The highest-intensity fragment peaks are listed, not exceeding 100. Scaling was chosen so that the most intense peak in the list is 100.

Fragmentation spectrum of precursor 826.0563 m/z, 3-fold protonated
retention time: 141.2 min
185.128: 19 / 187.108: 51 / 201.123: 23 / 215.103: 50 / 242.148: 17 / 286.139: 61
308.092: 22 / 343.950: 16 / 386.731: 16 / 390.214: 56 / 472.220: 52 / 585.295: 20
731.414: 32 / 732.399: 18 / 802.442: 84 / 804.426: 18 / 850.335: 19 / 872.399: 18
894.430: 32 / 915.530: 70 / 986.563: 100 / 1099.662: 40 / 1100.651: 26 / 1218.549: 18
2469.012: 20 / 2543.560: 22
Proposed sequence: DVAWLGDC(cam)DQGC(cam)LALADLLGWK
Estimated probability: 0.90
Other candidates: none found
Modified residues: carbamidomethylation on C8 and carbamidomethylation on C12
Theoretical neutral mass: 2475.1563 Da
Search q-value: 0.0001
Neutral mass: 2475.147 Da
Order not fixed by the main ion series: D1-V2, G6-C12, D17-L19, G20-K22
Identified fragments: {"390.214": "y3", "731.414": "y6", "802.442": "y7", "915.530": "y8", "986.563": "y9", "1099.662": "y10", "215.103": "b2", "286.139": "b3", "472.220": "b4", "585.295": "b5", "187.108": "a2", "185.128": "int LA"}

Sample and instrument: The biological source of the sample is Cricetulus griseus. The sample: strain: CHO-K1 (monoclonal antibody producing); material: cells; medium: SFM-II; treatment: 37 °C (no shift). Protein cleavage by trypsin. Instrument: Orbitrap Eclipse; fragmentation: HCD.